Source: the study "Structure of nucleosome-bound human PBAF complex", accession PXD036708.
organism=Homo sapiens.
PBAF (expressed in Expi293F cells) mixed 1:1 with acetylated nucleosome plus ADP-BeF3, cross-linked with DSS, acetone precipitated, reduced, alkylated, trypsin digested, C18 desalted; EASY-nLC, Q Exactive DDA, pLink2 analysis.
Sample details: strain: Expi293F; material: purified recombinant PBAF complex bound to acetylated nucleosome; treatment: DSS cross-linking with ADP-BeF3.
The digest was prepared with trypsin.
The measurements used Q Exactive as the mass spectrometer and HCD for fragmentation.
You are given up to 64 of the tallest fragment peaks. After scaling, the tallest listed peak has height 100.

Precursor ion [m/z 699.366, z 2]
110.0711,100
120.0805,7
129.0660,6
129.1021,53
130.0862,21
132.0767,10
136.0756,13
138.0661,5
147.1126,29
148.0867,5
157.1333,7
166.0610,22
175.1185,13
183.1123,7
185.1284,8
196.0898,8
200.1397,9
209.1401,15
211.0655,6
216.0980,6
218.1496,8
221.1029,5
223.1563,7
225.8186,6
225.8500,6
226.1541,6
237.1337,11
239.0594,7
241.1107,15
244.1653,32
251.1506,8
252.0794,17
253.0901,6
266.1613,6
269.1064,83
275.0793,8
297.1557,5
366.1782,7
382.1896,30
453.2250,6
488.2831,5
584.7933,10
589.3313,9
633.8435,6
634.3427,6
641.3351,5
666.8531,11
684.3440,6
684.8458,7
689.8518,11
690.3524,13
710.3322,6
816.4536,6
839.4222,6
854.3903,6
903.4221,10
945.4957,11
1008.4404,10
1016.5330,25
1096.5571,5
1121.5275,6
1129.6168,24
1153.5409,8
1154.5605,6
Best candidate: MHLAEQVTNNLK
Match probability: 0.90
Also possible: none
Mods: none
Chemical formula: C59H100N18O19S
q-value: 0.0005
Precursor neutral mass: 1396.717 Da
Explained peaks:
147.1126 y1
488.2831 y4
589.3313 y5
816.4536 y7
945.4957 y8
1016.5330 y9
1129.6168 y10
633.8435 y11 2+
269.1064 b2
382.1896 b3
453.2250 b4
710.3322 b6
129.1021 y1-H2O
130.0862 y1-NH3
241.1107 a2
690.3524 precursor-H2O 2+
157.1333 internal LA-CO
185.1284 internal LA
216.0980 internal TN
223.1563 internal HL-CO
251.1506 internal HL
110.0711 imm. H
634.3427 y11 2+ 13C